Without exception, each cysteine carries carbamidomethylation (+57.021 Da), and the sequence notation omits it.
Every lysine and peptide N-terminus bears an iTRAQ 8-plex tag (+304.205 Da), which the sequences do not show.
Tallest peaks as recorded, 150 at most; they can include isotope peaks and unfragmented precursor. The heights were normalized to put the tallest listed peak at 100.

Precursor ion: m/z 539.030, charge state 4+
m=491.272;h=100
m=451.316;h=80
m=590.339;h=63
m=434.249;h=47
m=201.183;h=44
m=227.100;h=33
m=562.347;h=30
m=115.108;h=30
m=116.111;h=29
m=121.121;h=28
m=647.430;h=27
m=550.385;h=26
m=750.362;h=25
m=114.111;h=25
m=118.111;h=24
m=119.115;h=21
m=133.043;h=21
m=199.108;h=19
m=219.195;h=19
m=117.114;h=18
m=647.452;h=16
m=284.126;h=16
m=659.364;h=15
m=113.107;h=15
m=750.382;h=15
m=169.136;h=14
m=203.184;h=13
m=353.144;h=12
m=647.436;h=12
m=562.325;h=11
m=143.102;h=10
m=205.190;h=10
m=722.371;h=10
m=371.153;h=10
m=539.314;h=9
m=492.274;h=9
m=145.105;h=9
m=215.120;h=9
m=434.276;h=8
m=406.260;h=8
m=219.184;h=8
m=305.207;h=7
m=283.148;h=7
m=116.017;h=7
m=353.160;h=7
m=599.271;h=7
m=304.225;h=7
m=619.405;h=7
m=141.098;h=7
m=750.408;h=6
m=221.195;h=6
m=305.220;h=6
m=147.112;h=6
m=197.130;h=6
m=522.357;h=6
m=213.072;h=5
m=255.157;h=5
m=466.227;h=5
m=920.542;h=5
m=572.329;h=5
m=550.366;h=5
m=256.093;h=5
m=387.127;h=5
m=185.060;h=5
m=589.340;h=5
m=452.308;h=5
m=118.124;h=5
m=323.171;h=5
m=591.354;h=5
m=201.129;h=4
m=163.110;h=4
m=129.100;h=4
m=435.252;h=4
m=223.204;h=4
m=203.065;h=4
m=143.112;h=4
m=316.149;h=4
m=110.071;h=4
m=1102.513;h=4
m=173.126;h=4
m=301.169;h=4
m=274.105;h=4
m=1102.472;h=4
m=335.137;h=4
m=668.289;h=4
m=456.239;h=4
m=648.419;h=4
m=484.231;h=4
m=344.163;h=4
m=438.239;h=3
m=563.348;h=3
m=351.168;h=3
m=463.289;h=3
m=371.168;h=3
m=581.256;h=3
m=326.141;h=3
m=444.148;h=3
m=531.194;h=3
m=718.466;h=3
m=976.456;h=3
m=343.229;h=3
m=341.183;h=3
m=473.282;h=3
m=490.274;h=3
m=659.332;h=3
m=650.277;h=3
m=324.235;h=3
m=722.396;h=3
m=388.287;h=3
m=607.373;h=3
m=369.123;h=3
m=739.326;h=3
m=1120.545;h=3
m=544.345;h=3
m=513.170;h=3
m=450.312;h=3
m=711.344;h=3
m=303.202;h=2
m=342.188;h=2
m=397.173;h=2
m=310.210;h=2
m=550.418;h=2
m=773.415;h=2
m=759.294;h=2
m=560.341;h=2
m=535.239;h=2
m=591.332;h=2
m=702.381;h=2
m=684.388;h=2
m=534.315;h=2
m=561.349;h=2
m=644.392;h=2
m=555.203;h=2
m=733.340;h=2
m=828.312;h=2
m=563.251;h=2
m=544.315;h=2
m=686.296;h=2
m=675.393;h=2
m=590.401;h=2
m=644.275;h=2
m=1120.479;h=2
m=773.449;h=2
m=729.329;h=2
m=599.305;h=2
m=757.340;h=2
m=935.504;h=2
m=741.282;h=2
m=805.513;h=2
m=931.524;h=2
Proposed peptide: EGVCPEGSIDSAPVK - 0.99
Modifications: only the fixed ones; Formula: C78[13C]14H153N23[15N]2O31S; Calculated monoisotopic mass: 2152.1295 Da; Bond coverage: 12 of 14; Neutral mass: 2152.091 Da
What each peak is: 113.107 = reporter; 114.111 = reporter; 115.108 = reporter; 116.111 = reporter; 117.114 = reporter; 118.111 = reporter; 119.115 = reporter; 121.121 = reporter; 133.043 = immonium C(cam); 316.149 = internal SID; 371.153 = internal PEGS; 406.260 = a1; 434.249 = b1; 435.252 = b1 iso1; 451.316 = y1; 463.289 = a2; 491.272 = b2; 492.274 = b2 iso1; 550.385 = y2; 562.347 = a3; 563.348 = a3 iso1; 572.329 = b3-H2O; 589.340 = y9^2+; 590.339 = b3; 647.436 = y3; 702.381 = y11^2+; 718.466 = y4; 750.382 = b4; 805.513 = y5; 920.542 = y6; 976.456 = b6; 1102.513 = b8-H2O; 1120.545 = b8

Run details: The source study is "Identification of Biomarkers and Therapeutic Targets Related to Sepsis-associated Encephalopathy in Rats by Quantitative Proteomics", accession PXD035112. The material is from Rattus norvegicus. Digest: trypsin. Run on TripleTOF 5600.